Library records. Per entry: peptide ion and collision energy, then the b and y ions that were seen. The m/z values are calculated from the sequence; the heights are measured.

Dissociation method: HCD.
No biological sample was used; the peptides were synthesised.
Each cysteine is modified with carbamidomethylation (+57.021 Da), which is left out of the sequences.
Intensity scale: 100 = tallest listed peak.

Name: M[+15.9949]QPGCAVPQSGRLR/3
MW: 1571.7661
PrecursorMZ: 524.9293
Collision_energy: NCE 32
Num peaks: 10
175.12 3 y1
276.10 10 b2
407.24 7 y7(2+)
456.77 3 y8(2+)
492.29 4 y9(2+)
572.31 4 y10(2+)
600.82 11 y11(2+)
649.34 100 y12(2+)
713.37 2 y13(2+)
813.47 8 y7

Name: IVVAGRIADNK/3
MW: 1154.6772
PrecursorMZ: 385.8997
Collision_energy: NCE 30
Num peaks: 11
147.11 24 y1
213.16 39 b2
261.16 87 y2
387.22 6 y7(2+)
422.74 34 y8(2+)
448.27 4 b9(2+)
472.27 100 y9(2+)
521.80 41 y10(2+)
773.43 17 y7
844.46 53 y8
943.53 9 y9

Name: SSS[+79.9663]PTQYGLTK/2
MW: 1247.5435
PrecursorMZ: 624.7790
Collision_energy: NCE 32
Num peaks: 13
147.11 48 y1
175.07 27 b2
248.16 54 y2
342.07 14 b3
355.20 5 y6(2+)
361.24 8 y3
418.27 46 y4
454.25 40 y8(2+)
581.33 77 y5
709.39 44 y6
810.44 36 y7
907.49 100 y8
1074.49 9 y9

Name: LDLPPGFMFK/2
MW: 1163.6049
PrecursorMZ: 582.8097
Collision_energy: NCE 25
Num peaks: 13
147.11 2 y1
229.12 28 b2
294.18 2 y2
342.20 15 b3
363.69 2 y6(2+)
412.21 60 y7(2+)
439.26 3 b4
468.75 18 y8(2+)
629.31 2 y5
726.36 35 y6
823.42 100 y7
936.50 11 y8
1051.53 7 y9

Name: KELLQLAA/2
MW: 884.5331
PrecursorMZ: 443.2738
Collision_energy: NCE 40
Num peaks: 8
161.09 77 y2
258.14 34 b2
274.18 6 y3
306.69 8 b5(2+)
371.23 78 b3
484.31 100 b4
612.37 77 b5
725.46 28 b6

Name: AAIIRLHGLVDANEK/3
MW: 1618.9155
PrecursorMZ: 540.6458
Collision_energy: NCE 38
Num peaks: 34
143.08 43 b2
147.11 57 y1
256.17 19 b3
263.18 2 b5(2+)
276.16 36 y2
369.25 2 b4
388.25 29 b7(2+)
390.20 35 y3
416.76 100 b8(2+)
461.24 64 y4
473.30 33 b9(2+)
491.75 7 y9(2+)
522.84 7 b10(2+)
525.35 41 b5
576.26 48 y5
580.35 50 b11(2+)
615.87 7 b12(2+)
626.34 10 y11(2+)
638.43 22 b6
672.89 3 b13(2+)
675.33 34 y6
682.89 34 y12(2+)
737.41 1 b14(2+)
739.43 29 y13(2+)
774.95 15 y14(2+)
775.49 18 b7
788.41 8 y7
832.52 16 b8
845.44 24 y8
982.50 3 y9
1044.67 2 b10
1095.58 2 y10
1159.69 5 b11
1230.73 1 b12